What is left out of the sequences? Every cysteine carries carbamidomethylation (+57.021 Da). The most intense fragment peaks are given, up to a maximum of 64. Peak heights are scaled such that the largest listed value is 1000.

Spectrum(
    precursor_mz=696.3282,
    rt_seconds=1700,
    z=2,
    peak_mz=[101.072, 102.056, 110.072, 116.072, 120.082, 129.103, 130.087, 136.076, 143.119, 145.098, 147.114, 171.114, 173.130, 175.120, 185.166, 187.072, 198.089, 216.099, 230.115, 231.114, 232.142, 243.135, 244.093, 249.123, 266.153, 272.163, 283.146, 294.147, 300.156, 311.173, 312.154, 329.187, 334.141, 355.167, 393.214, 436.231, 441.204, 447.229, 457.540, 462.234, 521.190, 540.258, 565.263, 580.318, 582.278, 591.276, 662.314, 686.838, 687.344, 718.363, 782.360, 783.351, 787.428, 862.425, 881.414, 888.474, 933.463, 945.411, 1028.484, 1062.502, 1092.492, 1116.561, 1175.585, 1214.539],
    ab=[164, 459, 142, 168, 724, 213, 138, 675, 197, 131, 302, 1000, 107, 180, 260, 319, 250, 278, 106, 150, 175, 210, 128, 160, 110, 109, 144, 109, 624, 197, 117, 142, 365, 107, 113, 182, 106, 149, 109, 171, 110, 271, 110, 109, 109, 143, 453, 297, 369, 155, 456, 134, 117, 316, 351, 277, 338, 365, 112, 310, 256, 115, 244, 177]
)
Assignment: LGEFYNQM(ox)M(ox)VK
Match probability: 0.99
Competing matches: none found
Modifications: oxidation on M8 and oxidation on M9 | Monoisotopic mass: 1390.6261 Da | Cleavages seen: 7 of 10 | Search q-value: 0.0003 | Source protein: Nucleoprotein (NP, A0A6G9JWQ2) | Residues: 86-96 | Stretches of unproven order: L1-G2, N6-Q7, M9-V10
Annotated peaks: imm(Q) 101.072, imm(E) 102.056, imm(F) 120.082, y1-H2O 129.103, y1-NH3 130.087, imm(Y) 136.076, a2 143.119, y1 147.114, b2 171.114, a3 272.163, b3 300.156, int GEF 334.141, y3 393.214, b4 447.229, y4 540.258, y6-CH4SO 718.363, y6 782.360, y7 945.411, y8 1092.492

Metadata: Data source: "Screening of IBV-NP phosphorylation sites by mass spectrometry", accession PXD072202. Organisms in this study: Influenza B virus and Influenza B virus (B/Yamanashi/61/2008). Protease for the digest: trypsin. Instrument: Q Exactive.